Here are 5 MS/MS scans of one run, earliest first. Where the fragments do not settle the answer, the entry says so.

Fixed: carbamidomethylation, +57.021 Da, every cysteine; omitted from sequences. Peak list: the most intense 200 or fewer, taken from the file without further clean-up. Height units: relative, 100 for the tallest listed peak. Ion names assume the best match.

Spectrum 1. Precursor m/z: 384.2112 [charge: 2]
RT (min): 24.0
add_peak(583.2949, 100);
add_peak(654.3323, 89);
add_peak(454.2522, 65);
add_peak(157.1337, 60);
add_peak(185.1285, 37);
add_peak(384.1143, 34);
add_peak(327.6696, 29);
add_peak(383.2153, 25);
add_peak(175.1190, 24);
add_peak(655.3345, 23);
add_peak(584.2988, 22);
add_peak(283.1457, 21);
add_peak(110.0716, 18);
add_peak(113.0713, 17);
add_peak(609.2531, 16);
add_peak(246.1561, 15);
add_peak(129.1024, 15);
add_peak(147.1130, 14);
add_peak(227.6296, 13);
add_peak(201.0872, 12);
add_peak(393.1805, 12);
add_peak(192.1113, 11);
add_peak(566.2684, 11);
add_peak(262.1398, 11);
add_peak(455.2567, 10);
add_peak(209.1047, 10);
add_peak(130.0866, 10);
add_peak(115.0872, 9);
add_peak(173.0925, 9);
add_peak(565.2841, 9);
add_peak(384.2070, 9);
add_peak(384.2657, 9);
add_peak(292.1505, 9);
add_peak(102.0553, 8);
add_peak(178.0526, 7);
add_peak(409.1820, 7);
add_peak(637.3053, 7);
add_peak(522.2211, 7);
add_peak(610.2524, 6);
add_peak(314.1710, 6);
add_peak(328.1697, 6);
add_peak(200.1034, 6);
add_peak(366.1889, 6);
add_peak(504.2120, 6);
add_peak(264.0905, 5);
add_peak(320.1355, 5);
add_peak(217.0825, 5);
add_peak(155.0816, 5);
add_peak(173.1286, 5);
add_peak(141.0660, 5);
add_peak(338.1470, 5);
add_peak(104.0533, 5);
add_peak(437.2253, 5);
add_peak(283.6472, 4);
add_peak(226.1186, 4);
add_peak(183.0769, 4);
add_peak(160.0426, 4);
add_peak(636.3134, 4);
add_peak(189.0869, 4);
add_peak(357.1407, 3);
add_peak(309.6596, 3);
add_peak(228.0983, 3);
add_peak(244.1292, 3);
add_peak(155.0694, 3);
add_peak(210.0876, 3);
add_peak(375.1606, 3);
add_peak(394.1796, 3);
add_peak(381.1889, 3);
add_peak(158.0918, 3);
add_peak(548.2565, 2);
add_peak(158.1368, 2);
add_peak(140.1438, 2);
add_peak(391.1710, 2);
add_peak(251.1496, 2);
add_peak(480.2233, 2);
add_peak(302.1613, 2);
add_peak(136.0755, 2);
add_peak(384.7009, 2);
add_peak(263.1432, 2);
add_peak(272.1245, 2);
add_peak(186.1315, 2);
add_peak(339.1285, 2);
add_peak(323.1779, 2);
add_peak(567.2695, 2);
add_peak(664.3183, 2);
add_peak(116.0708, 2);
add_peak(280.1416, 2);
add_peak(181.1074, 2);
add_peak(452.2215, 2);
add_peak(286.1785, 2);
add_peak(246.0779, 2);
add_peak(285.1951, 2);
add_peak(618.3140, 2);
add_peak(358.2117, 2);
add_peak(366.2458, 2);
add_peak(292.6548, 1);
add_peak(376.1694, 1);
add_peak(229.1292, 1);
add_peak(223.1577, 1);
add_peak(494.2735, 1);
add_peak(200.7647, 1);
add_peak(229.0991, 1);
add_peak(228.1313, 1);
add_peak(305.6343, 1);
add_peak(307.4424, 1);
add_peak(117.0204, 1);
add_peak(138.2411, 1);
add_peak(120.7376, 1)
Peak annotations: 175.1190 is y1 +R, 246.1561 is y2 +A, 454.2522 is y4 +AH, 227.6296 is y4^2, 583.2949 is y5 +E, 292.1505 is y5^2, 654.3323 is y6 +A, 327.6696 is y6^2, 185.1285 is b2 +LA, 314.1710 is b3 +E, 158.0918 is y1-NH3, 229.1292 is y2-NH3, 366.1889 is y3-NH3, 437.2253 is y4-NH3, 565.2841 is y5-H2O, 566.2684 is y5-NH3, 283.1457 is y5-H2O^2, 637.3053 is y6-NH3, 157.1337 is a2, 286.1785 is a3, 173.0925 is internal AE-CO, 181.1074 is internal AH-CO, 183.0769 is internal AE-H2O, 201.0872 is internal AE, 209.1047 is internal AH, 272.1245 is internal AEA, 280.1416 is internal AHA, 320.1355 is internal EAH-H2O, 338.1470 is internal EAH, 409.1820 is internal AEAH, 102.0553 is Imm-E, 110.0716 is Imm-H, 158.1368 is a2+i, 186.1315 is b2+i, 228.1313 is y4^2+i, 283.6472 is y5-H2O^2+i, 292.6548 is y5^2+i, 328.1697 is y6^2+i, 455.2567 is y4+i, 567.2695 is y5-NH3+i, 584.2988 is y5+i, 655.3345 is y6+i
Best candidate: LAEAHAR (75%)

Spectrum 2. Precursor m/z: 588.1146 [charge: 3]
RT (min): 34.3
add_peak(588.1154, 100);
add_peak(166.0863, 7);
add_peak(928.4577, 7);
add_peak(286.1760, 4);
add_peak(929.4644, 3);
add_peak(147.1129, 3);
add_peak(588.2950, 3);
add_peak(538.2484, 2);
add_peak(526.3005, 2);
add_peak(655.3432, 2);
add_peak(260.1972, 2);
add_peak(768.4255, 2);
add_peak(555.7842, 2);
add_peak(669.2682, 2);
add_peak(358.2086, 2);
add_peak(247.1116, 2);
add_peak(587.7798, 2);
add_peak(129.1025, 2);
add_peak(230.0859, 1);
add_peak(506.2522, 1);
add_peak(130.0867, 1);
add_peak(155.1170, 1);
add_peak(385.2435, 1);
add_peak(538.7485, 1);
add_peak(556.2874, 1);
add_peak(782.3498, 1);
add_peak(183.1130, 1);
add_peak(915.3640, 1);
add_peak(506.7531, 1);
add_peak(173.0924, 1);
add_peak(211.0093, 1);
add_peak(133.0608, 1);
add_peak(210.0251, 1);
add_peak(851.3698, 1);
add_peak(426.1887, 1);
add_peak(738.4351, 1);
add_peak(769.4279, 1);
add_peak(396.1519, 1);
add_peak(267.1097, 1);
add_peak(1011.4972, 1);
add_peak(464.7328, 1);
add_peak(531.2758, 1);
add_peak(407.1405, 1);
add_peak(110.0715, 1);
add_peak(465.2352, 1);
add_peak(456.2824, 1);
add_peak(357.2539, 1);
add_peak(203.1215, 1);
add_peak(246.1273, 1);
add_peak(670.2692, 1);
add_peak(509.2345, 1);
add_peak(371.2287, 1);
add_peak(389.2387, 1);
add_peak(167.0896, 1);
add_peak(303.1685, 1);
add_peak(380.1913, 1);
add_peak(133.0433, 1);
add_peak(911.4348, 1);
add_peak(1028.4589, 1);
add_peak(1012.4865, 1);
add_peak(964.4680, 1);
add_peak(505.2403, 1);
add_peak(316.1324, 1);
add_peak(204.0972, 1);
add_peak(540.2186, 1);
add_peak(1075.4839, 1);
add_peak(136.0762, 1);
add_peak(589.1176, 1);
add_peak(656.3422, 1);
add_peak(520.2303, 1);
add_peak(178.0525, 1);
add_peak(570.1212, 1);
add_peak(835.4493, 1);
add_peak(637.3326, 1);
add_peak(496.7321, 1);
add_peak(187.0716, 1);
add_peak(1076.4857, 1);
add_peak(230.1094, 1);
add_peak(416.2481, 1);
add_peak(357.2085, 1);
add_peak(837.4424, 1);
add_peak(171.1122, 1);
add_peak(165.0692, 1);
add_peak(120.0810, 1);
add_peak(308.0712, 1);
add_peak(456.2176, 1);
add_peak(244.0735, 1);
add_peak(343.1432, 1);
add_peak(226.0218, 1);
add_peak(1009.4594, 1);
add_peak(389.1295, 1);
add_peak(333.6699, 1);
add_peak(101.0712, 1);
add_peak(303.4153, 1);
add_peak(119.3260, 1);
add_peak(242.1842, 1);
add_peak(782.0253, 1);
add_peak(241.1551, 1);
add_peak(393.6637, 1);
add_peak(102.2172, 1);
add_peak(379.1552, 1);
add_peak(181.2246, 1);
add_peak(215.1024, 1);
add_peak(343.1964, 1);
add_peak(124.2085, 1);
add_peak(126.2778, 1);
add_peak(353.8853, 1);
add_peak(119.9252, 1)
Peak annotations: none made
Best candidate: not identified
Some peaks fit a peptide that may have been co-isolated: VM[Oxidation]CIEHEIK (2+, m/z 587.78): 147.1129 is y1, 247.1116 is b2, 260.1972 is y2, 389.2387 is y3, 407.1405 is b3, 526.3005 is y4, 655.3432 is y5, 768.4255 is y6, 915.3640 is b7, 928.4577 is y7, 1028.4589 is b8, 1075.4839 is y8

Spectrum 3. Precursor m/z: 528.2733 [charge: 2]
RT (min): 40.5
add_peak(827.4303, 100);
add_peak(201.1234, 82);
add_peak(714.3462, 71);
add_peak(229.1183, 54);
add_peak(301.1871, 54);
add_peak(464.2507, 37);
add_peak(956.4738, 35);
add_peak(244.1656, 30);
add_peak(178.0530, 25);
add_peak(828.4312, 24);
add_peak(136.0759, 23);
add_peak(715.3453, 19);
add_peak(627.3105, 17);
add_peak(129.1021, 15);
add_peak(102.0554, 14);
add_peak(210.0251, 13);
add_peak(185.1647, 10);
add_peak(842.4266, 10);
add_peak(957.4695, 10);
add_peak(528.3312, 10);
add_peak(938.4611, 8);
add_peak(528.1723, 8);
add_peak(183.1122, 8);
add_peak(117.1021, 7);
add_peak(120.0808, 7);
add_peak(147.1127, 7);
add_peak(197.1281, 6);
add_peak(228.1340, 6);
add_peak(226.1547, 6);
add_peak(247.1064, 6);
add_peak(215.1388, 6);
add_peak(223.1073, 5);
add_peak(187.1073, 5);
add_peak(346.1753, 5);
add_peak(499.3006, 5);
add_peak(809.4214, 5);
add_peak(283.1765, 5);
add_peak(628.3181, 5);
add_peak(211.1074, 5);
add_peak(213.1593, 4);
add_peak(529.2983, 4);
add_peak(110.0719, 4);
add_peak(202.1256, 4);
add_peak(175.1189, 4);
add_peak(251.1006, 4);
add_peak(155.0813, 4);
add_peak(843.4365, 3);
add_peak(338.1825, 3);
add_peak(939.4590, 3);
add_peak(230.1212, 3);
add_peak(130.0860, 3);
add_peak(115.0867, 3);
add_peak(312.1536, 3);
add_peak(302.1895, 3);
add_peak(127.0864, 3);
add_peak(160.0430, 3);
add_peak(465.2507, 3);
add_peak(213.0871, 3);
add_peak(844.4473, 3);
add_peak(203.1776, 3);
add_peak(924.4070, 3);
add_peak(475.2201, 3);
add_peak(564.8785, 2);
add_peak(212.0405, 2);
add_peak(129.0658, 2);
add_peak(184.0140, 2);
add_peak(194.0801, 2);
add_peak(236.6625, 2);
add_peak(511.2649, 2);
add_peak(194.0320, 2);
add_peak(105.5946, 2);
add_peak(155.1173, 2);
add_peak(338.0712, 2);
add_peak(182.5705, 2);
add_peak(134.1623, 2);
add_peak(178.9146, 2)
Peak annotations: 175.1189 is y1 +R, 338.1825 is y2 +Y, 627.3105 is y5 +STT, 714.3462 is y6 +S, 827.4303 is y7 +L, 229.1183 is b2 +EV, 809.4214 is y7-H2O, 211.1074 is b2-H2O, 102.0554 is a1, 201.1234 is a2, 185.1647 is internal VL-CO, 213.1593 is internal VL, 136.0759 is Imm-Y, 202.1256 is a2+i, 230.1212 is b2+i, 628.3181 is y5+i, 715.3453 is y6+i, 828.4312 is y7+i
Best candidate: EVLSSTTYR (60%)

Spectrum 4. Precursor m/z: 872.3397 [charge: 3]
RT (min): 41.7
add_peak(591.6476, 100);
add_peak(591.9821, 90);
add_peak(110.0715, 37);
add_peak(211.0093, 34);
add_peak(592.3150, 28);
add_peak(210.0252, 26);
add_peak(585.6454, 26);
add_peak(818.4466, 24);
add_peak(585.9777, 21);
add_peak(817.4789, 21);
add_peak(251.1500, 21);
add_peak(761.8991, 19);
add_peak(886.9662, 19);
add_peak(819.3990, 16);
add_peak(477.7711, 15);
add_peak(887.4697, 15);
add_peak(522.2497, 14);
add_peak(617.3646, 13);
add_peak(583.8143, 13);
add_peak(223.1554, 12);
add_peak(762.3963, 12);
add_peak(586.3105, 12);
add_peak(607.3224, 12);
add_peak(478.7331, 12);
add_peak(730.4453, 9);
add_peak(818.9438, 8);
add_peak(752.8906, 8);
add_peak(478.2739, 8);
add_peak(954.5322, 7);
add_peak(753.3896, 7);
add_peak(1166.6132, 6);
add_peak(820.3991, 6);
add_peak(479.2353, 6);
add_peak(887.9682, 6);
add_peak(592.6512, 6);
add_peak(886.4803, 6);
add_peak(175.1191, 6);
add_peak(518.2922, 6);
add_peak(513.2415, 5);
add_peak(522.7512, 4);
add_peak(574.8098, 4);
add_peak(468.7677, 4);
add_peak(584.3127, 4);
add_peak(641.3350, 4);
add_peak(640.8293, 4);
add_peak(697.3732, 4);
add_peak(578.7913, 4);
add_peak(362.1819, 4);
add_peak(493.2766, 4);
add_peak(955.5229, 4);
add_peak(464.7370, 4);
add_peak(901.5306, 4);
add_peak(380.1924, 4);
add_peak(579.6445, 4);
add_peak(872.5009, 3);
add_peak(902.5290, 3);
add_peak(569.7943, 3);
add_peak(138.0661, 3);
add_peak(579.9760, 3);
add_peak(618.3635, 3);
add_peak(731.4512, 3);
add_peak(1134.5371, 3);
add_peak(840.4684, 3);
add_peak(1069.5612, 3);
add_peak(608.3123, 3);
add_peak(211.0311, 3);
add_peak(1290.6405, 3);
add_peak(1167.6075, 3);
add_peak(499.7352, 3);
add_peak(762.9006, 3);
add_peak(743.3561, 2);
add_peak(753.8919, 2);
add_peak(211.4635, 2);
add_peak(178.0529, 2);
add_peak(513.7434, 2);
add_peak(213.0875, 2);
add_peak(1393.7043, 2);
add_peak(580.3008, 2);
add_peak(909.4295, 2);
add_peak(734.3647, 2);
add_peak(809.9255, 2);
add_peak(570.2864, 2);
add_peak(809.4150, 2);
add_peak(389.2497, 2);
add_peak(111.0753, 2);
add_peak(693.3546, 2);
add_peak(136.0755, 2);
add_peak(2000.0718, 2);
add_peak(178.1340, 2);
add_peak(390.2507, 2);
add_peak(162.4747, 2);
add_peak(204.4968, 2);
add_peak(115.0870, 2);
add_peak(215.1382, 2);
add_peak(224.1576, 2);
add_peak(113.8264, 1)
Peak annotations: none made
Best candidate: unknown

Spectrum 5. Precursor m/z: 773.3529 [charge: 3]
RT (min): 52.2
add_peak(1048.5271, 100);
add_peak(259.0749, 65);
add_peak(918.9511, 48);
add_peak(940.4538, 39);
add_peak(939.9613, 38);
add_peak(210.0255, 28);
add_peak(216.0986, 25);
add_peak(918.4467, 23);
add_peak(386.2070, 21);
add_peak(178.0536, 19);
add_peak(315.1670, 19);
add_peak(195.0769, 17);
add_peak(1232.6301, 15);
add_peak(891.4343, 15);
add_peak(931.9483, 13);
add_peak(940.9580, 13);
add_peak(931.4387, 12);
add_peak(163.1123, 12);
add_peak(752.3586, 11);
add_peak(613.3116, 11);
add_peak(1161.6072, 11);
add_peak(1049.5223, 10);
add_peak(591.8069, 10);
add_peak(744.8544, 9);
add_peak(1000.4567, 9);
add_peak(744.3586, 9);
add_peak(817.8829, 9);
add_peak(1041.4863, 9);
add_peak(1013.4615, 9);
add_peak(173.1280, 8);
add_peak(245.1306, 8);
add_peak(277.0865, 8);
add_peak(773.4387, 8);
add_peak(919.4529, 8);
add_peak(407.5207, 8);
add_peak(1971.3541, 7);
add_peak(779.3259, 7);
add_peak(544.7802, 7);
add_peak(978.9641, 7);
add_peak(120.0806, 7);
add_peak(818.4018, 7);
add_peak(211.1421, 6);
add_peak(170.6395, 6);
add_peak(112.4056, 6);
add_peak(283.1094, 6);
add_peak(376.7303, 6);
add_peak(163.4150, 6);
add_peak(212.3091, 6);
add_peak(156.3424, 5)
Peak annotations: none made
Best candidate: unassigned

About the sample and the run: The digestion used trypsin. The instrument in this experiment was Q Exactive; ions were fragmented by HCD.